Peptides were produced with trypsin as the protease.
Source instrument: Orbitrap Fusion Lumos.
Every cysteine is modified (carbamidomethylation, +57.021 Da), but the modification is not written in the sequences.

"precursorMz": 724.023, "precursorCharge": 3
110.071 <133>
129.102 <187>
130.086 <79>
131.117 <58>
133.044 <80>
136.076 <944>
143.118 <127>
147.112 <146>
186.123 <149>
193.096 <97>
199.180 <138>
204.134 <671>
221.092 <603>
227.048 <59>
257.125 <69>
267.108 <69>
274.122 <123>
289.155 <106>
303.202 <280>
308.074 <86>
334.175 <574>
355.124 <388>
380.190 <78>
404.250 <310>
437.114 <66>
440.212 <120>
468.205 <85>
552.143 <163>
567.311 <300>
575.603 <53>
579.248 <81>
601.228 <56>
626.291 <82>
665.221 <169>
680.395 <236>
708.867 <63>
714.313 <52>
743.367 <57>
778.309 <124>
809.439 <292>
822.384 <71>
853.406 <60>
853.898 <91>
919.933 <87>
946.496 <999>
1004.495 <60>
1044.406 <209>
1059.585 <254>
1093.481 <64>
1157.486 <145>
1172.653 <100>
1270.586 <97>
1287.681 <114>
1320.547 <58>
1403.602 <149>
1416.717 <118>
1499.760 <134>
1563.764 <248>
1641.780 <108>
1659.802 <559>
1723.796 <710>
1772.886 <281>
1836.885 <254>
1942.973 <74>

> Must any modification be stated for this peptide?
Yes; oxidation on M6.

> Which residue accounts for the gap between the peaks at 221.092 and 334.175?
The spacing comes out at 113.083. That corresponds to leucine or isoleucine (L/I), residue mass 113.084.

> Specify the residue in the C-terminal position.
K, lysine.

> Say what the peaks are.
110.071 imm H
129.102 y1-H2O
130.086 y1-NH3
133.044 imm C(cam)
136.076 imm Y
147.112 y1
186.123 y2-H2O
193.096 a2
204.134 y2
221.092 b2
267.108 int(HE)
274.122 int(IC)
303.202 y3
308.074 int(CM(+15.99))
334.175 b3
380.190 int(IHE)
404.250 y4
437.114 int(CM(+15.99)E)
552.143 int(CM(+15.99)ED)
567.311 y5
680.395 y6
708.867 y12²⁺
809.439 y7
853.406 y14-H2O²⁺
853.898 y14-NH3²⁺
946.496 y8
1059.585 y9
1172.653 y10
1287.681 y11
1499.760 y13-CH4SO
1563.764 y13
1659.802 y14-CH4SO
1723.796 y14
1772.886 y15-CH4SO
1836.885 y15

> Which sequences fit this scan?
YGIICM(+15.99)EDLIHEIYTVGK - 0.99

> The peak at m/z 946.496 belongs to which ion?
At m/z 946.496 the ion is y8, which denotes the last 8 residues (HEIYTVGK), charge 1+.

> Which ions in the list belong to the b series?
b2 and b3.

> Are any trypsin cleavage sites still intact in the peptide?
No.